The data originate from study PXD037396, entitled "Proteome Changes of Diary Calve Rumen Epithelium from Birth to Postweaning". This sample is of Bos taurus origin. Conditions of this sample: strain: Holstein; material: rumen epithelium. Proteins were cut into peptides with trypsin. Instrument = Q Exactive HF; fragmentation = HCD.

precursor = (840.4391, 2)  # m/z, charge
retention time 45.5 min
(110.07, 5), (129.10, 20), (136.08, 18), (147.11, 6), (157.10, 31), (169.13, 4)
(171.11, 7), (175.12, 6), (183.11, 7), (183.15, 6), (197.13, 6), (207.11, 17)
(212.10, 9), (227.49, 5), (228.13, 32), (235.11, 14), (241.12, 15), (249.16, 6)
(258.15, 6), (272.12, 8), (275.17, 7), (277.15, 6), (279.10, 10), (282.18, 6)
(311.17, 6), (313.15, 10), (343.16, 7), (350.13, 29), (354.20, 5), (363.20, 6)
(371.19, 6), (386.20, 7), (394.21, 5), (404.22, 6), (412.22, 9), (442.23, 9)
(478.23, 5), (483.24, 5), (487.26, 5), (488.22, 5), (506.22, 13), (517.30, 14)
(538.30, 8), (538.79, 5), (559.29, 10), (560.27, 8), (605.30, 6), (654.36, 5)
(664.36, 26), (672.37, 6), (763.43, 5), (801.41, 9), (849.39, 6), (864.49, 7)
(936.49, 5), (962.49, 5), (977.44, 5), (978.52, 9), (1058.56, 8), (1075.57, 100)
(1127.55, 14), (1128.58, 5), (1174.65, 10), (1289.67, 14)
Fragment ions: 129.10 -> a(2)+, 136.08 -> imm(Y), 147.11 -> y(1)+, 157.10 -> b(2)+, 169.13 -> internal-VP-CO, 171.11 -> internal-VA, 197.13 -> internal-VP, 207.11 -> internal-AY-CO, 212.10 -> internal-PN, 228.13 -> b(3)+, 235.11 -> internal-AY, 258.15 -> y(2)-NH3+, 275.17 -> y(2)+, 279.10 -> internal-YD, 311.17 -> internal-VPN, 313.15 -> internal-PNT, 350.13 -> internal-AYD, 371.19 -> internal-LEQ, 386.20 -> y(3)-H2O+, 404.22 -> y(3)+, 412.22 -> internal-VPNT, 478.23 -> a(5)+, 488.22 -> b(5)-H2O+, 506.22 -> b(5)+, 517.30 -> y(4)+, 538.30 -> y(9)++, 559.29 -> internal-PNTVF, 605.30 -> b(6)+, 664.36 -> y(5)+, 672.37 -> internal-PNTVFL, 763.43 -> y(6)+, 864.49 -> y(7)+, 978.52 -> y(8)+, 1058.56 -> y(9)-NH3+, 1075.57 -> y(9)+, 1174.65 -> y(10)+, 1289.67 -> y(11)+
Best match: GVAYDVPNTVFLEQK - confident
Formula: C77H118N18O24; Theoretical neutral mass: 1678.8566 Da; Bonds covered: 13 of 14; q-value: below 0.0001; Source protein: Lanosterol 14-alpha demethylase (CYP51A1, Q4PJW3); Position in protein: 141-155; Taxon: Bos taurus